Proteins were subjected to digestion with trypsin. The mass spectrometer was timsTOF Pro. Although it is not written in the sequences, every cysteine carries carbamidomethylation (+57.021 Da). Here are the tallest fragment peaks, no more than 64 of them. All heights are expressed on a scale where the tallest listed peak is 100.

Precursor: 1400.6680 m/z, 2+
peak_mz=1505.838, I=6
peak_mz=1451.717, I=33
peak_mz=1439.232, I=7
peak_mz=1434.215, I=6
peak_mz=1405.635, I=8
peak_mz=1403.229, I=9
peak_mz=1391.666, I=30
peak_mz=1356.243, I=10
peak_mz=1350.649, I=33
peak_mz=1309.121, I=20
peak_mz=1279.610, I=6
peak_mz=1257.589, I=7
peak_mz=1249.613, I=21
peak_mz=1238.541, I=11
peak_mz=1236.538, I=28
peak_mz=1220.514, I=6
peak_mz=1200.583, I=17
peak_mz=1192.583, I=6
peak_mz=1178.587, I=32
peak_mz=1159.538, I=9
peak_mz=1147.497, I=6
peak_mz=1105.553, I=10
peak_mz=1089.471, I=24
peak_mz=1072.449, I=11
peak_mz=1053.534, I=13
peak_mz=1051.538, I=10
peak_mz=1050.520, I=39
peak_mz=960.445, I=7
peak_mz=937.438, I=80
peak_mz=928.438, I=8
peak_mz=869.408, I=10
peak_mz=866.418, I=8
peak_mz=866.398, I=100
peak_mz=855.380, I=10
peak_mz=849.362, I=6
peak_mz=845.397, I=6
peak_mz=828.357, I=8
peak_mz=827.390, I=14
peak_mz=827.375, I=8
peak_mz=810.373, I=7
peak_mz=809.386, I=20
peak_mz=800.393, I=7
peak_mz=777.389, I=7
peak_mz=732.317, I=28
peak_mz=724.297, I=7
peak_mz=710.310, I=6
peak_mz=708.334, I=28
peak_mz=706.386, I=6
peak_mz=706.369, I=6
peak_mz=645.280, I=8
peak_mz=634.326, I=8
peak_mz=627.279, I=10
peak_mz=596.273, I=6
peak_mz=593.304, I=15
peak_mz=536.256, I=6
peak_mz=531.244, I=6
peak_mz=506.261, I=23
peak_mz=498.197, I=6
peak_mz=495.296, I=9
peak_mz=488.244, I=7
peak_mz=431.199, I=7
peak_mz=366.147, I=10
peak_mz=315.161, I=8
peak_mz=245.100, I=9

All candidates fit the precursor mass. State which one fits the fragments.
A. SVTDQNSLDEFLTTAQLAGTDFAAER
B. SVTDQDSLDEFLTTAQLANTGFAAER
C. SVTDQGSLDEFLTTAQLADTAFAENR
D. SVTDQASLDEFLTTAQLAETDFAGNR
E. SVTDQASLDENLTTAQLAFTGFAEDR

A = SVTDQNSLDEFLTTAQLAGTDFAAER. Matching b and y ions: 17 for A, 2 for B, 1 for C, 1 for D and 1 for E.

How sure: confident, 99%
Peak identities: y5+ 593.304, y6+ 708.334, y7+ 809.386, y8+ 866.398, y9+ 937.438, y10+ 1050.520, y11+ 1178.587, y12+ 1249.613, y13+ 1350.649, y14+ 1451.717, b5+ 531.244, b6+ 645.280, b7+ 732.317, b8+ 845.397, b9+ 960.445, b10+ 1089.471, b11+ 1236.538, y8-NH3+ 849.362, b6-H2O+ 627.279, b8-H2O+ 827.390, b8-NH3+ 828.357, b10-NH3+ 1072.449, parent-H2O++ 1391.666